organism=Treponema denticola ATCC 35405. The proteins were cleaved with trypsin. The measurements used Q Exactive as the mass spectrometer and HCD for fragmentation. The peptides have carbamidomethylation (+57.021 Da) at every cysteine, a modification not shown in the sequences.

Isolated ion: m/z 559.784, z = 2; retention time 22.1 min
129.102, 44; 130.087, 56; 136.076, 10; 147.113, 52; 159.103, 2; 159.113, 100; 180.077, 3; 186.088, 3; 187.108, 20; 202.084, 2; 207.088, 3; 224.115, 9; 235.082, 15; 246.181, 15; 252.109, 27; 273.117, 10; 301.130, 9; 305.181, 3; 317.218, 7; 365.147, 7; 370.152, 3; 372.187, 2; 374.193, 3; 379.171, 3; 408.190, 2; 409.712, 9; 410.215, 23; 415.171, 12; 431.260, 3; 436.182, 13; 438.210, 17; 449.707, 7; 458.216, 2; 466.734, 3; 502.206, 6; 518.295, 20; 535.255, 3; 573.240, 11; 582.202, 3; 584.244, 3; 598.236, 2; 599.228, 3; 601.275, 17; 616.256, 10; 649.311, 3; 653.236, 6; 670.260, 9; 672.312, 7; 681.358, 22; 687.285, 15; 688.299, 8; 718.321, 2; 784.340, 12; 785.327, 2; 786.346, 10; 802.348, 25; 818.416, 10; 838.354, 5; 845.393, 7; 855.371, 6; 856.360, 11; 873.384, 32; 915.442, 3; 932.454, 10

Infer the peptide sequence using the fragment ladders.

Precursor (2+) at m/z 559.784: neutral mass 1117.553 Da.

y series, reading in from the C-terminus, initial value water plus a proton (19.018):
y1 147.113: +128.095 = K
y2 246.181: +99.068 = V
y3 317.218: +71.037 = A
y4 431.260: +114.042 = N
y5 518.295: +87.035 = S
y6 681.358: +163.063 = Y
y7 818.416: +137.058 = H
y8 932.454: +114.038 = N
Last y ion to whole peptide (MH+): 186.11 = possibly S + V

In the b series, reading runs from the N-terminus and begins at a proton (1.007):
b2 187.108: +186.101 = possibly S + V
b4 438.210: +251.102 = possibly H + N
b5 601.275: +163.065 = Y
b6 688.299: +87.024 = S
b7 802.348: +114.049 = N
b8 873.384: +71.036 = A
MH+ - H2O - last b ion: 227.17 = possibly K + V

Result: [gap 186.101]NHYSNAVK, incomplete where a mass is shown.

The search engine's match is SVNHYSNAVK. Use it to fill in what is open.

SV weighs 186.100, for the gap of 186.101.
Whole peptide: calculated 1117.552 Da, measured 1117.553.

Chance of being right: 99%
Ion assignments:
129.102  y1-H2O
130.087  y1-NH3
136.076  Imm-Y
147.113  y1
159.113  a2
186.088  internal NA
187.108  b2
202.084  internal SN
224.115  internal NH-CO
246.181  y2
252.109  internal NH
301.130  internal HY
317.218  y3
365.147  internal YSN
372.187  internal SNAV
409.712  y7^2
410.215  a4
415.171  internal NHY
431.260  y4
436.182  internal YSNA
438.210  b4
458.216  y8-NH3^2
466.734  y8^2
502.206  internal NHYS
518.295  y5
584.244  b5-NH3
601.275  b5
681.358  y6
688.299  b6
784.340  b7-H2O
785.327  b7-NH3
802.348  b7
818.416  y7
845.393  a8
855.371  b8-H2O
856.360  b8-NH3
873.384  b8
932.454  y8